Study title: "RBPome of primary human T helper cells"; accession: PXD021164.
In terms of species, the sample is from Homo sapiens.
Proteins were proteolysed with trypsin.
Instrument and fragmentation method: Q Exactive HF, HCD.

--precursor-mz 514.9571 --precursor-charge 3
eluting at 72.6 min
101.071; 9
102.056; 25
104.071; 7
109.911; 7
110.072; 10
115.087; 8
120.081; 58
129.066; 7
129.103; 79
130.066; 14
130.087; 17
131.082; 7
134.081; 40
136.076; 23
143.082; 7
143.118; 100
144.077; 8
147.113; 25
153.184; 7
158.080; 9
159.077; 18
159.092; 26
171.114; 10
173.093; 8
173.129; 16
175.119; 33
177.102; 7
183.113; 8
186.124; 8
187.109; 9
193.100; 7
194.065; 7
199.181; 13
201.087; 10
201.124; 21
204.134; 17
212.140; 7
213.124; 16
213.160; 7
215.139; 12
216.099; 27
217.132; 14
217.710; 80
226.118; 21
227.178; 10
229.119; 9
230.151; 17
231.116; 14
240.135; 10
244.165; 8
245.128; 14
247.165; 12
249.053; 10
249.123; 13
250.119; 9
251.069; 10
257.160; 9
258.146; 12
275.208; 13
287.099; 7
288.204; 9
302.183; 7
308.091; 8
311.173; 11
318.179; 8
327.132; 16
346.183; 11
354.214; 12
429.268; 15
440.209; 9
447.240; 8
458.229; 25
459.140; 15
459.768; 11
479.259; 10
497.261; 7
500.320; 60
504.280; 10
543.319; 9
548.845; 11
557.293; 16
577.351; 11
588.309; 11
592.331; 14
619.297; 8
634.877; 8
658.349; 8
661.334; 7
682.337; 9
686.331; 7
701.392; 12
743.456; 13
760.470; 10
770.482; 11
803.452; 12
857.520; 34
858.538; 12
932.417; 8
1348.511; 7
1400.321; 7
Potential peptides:
* [+57.0215]-LSAEVEPFIPQKK	80%
Precursor neutral mass: 1541.849 Da
Fragment ions:
143.12 → a1
129.10 → y1-H2O
500.32 → y4
120.08 → imm. F
857.52 → y7
102.06 → imm. E
147.11 → y1
458.23 → b4
130.09 → y1-NH3
230.15 → a2
557.29 → b5
429.27 → y7++
275.21 → y2
743.46 → y6-NH3
354.21 → int. PQK
258.15 → b2
311.17 → b3-H2O
240.14 → b2-H2O
171.11 → b1
760.47 → y6
101.07 → imm. Q
440.21 → b4-H2O
543.32 → y9++
686.33 → b6